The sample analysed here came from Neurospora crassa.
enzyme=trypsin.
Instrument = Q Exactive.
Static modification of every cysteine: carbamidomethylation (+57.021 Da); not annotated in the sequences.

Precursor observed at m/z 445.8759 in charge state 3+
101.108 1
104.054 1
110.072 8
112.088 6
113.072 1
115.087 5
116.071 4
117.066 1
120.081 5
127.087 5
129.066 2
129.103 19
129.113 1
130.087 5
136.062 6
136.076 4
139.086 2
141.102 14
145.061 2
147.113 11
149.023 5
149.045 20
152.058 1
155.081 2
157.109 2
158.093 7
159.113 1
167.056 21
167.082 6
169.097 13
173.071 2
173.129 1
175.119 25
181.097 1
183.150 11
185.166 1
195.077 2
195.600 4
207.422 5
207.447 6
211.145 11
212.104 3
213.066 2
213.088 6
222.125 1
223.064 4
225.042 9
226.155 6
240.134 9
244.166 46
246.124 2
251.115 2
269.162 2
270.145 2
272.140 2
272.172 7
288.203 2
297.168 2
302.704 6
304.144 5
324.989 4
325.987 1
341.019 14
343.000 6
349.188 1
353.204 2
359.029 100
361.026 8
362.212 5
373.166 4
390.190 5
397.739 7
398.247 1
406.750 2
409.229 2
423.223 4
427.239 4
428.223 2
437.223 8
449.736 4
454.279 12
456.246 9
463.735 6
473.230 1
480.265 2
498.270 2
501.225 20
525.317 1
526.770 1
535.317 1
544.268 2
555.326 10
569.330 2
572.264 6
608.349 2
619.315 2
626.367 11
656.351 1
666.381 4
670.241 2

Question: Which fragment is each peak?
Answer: {"y1+": 147.113, "y2+": 244.166, "y4+": 456.246, "y5+": 569.330, "y6+": 666.381, "b2+": 304.144, "b5+": 670.241, "y1-H2O+": 129.103, "y1-NH3+": 130.087, "y2-H2O+": 226.155, "b3-H3PO4+": 373.166, "b4-H3PO4+": 501.225, "b4-H3PO4++": 251.115, "b5-H3PO4+": 572.264, "a1+": 129.113, "K immonium": 101.108, "M immonium": 104.054, "R-NH3 immonium": 112.088}

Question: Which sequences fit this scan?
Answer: RM(ox)S(ph)QAPLPDPK (near certain)

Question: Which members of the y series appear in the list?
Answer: y1, y2, y4, y5 and y6.

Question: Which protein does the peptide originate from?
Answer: Elongation of fatty acids protein (NCU06694, Q1K743), residues 304 to 314.

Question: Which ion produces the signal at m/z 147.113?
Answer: m/z 147.113 is y1+: the last residue (K), charge 1+.

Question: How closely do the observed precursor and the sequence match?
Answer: Using the theoretical m/z of 445.8757, one obtains an error of +0.4 ppm.